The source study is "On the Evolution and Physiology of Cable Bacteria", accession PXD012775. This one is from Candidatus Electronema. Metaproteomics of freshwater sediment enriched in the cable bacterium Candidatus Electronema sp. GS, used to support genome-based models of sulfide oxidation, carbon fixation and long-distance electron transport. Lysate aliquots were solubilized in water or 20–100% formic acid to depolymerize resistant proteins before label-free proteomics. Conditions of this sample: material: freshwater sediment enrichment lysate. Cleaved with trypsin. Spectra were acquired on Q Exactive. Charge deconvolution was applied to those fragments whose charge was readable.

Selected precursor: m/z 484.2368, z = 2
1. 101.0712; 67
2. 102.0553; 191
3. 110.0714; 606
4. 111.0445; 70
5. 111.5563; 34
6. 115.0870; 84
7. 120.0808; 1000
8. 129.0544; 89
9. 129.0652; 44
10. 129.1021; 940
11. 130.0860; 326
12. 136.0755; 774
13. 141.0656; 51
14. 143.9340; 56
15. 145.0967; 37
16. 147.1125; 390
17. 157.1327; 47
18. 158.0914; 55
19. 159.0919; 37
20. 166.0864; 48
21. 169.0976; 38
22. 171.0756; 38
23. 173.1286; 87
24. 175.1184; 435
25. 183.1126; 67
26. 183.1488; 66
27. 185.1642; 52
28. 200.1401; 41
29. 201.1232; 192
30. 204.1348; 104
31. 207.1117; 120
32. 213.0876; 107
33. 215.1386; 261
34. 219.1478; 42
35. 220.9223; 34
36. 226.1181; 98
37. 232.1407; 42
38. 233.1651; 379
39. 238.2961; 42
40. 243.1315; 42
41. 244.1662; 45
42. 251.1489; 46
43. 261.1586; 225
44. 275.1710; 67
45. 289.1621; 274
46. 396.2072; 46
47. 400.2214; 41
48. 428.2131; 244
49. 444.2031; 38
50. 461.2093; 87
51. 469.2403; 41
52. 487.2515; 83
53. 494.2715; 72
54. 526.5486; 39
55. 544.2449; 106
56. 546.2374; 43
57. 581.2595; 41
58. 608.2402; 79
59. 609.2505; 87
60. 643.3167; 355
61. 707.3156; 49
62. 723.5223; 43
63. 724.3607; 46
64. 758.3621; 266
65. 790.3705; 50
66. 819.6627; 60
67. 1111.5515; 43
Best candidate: LFVM(+15.99)GDNR
How sure: 99%
Monoisotopic mass: 966.4593 Da
Error: -0.3 ppm
Intensity explained: 31%
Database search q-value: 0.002
Measured neutral mass: 966.459 Da
Fragment assignments:
120.0808	imm. F
175.1184	y1
233.1651	a2
643.3167	y6-CH4SO
289.1621	y2
261.1586	b2
544.2449	y5-CH4SO
461.2093	y4
608.2402	y5
158.0914	y1-NH3
707.3156	y6